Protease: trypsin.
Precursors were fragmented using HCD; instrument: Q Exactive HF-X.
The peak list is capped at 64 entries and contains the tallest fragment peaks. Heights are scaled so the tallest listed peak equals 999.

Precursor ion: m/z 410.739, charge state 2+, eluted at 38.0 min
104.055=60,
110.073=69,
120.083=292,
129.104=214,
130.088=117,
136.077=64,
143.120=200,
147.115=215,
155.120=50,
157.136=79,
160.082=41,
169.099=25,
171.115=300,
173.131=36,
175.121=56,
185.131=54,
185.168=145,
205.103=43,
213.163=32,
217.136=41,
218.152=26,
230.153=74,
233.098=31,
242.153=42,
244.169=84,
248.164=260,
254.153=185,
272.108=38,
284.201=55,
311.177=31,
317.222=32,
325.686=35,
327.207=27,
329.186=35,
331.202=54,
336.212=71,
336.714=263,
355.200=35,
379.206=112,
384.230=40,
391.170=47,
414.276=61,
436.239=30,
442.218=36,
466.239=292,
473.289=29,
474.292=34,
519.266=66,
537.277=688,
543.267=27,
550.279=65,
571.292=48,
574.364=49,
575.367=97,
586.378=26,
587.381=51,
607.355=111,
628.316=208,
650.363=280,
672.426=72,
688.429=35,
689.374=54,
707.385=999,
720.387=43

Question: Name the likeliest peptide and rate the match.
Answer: LGIASMTK, probability 0.99

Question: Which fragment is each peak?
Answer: imm. M 104.055, y1-H2O 129.104, y1-NH3 130.088, a2 143.120, y1 147.115, internal IA-CO 157.136, b2 171.115, internal IA 185.131, internal MT-CO 205.103, y2-H2O 230.153, internal MT 233.098, internal GIA 242.153, y2 248.164, b3 284.201, y6++ 325.686, internal GIAS 329.186, y3 379.206, internal ASMT 391.170, y4 466.239, y5-H2O 519.266, y5 537.277, y6 650.363, y7-H2O 689.374, y7 707.385
Apparently also in the isolation window: VGINGFGR (2+), giving y1 175.121, b4 384.230, y4 436.239, y5 550.279, y7 720.387